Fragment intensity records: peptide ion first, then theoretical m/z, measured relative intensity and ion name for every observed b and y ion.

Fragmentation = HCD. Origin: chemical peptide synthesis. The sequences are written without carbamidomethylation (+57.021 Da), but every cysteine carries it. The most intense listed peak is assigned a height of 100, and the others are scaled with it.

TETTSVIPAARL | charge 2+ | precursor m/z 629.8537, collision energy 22
231.098: 26 <b(2)>
288.203: 3 <y(2)>
332.145: 12 <b(3)>
359.240: 1 <y(3)>
430.277: 2 <y(4)>
433.193: 6 <b(4)>
514.809: 13 <y(10)(2+)>
520.225: 7 <b(5)>
527.330: 100 <y(5)>
564.306: 4 <b(11)(2+)>
619.293: 18 <b(6)>
640.414: 66 <y(6)>
732.377: 17 <b(7)>
739.482: 25 <y(7)>
826.515: 26 <y(8)>
927.562: 18 <y(9)>
1028.610: 26 <y(10)>

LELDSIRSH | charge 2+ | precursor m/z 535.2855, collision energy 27
156.077: 10 <y(1)>
243.109: 3 <y(2)>
243.134: 74 <b(2)>
300.167: 2 <y(5)(2+)>
356.218: 6 <b(3)>
357.680: 2 <y(6)(2+)>
399.210: 9 <y(3)>
414.222: 49 <y(7)(2+)>
471.245: 6 <b(4)>
478.743: 23 <y(8)(2+)>
512.294: 11 <y(4)>
558.277: 2 <b(5)>
599.326: 29 <y(5)>
714.353: 57 <y(6)>
827.437: 100 <y(7)>
914.494: 7 <b(8)>
956.480: 15 <y(8)>

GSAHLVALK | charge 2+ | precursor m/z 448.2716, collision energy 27
145.061: 12 <b(2)>
147.113: 92 <y(1)>
216.098: 1 <b(3)>
260.197: 26 <y(2)>
318.677: 2 <b(7)(2+)>
331.234: 27 <y(3)>
340.726: 100 <y(6)(2+)>
353.157: 32 <b(4)>
376.245: 62 <y(7)(2+)>
419.761: 33 <y(8)(2+)>
430.302: 28 <y(4)>
466.241: 41 <b(5)>
543.386: 62 <y(5)>
565.309: 36 <b(6)>
636.346: 95 <b(7)>
680.445: 40 <y(6)>
749.430: 43 <b(8)>
751.482: 19 <y(7)>

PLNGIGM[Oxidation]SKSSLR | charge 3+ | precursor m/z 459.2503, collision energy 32
175.119: 34 <y(1)>
211.144: 53 <b(2)>
288.203: 5 <y(2)>
325.187: 13 <b(3)>
339.201: 8 <y(6)(2+)>
375.235: 23 <y(3)>
382.208: 8 <b(4)>
412.718: 10 <y(7)(2+)>
441.229: 58 <y(8)(2+)>
462.267: 92 <y(4)>
495.293: 3 <b(5)>
497.771: 25 <y(9)(2+)>
526.282: 66 <y(10)(2+)>
552.314: 9 <b(6)>
583.303: 100 <y(11)(2+)>
590.362: 29 <y(5)>
639.845: 52 <y(12)(2+)>
677.394: 63 <y(6)>
824.429: 11 <y(7)>
881.451: 82 <y(8)>
994.535: 6 <y(9)>
1051.556: 11 <y(10)>

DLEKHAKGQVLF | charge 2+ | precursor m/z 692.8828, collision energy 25
166.086: 3 <y(1)>
229.118: 5 <b(2)>
279.170: 7 <y(2)>
358.161: 3 <b(3)>
378.239: 1 <y(3)>
486.256: 2 <b(4)>
504.267: 4 <b(9)(2+)>
514.306: 5 <y(9)(2+)>
553.801: 38 <b(10)(2+)>
563.319: 1 <y(5)>
578.827: 4 <y(10)(2+)>
610.343: 100 <b(11)(2+)>
623.315: 2 <b(5)>
635.369: 8 <y(11)(2+)>
691.414: 4 <y(6)>
694.352: 6 <b(6)>
762.451: 6 <y(7)>
822.447: 4 <b(7)>
899.510: 11 <y(8)>
1007.527: 3 <b(9)>
1027.605: 2 <y(9)>
1106.595: 4 <b(10)>

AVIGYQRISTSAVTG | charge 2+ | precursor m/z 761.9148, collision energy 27
171.113: 36 <b(2)>
177.087: 69 <y(2)>
276.155: 16 <y(3)>
284.197: 13 <b(3)>
341.218: 11 <b(4)>
347.193: 2 <y(4)>
434.225: 2 <y(5)>
451.266: 4 <b(8)(2+)>
504.282: 6 <b(5)>
535.272: 5 <y(6)>
545.306: 5 <b(10)(2+)>
588.822: 22 <b(11)(2+)>
624.341: 24 <b(12)(2+)>
632.340: 3 <b(6)>
673.875: 10 <b(13)(2+)>
676.862: 3 <y(13)(2+)>
724.399: 33 <b(14)(2+)>
788.441: 16 <b(7)>
891.489: 6 <y(9)>
901.525: 25 <b(8)>
988.557: 21 <b(9)>
1019.548: 10 <y(10)>
1089.605: 19 <b(10)>
1176.637: 26 <b(11)>
1182.611: 7 <y(11)>
1239.633: 28 <y(12)>
1247.674: 100 <b(12)>
1346.743: 58 <b(13)>
1352.717: 8 <y(13)>

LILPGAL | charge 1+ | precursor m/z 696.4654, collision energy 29
227.175: 6 <b(2)>
340.259: 3 <b(3)>
357.213: 100 <y(4)>
470.297: 16 <y(5)>
565.371: 7 <b(6)>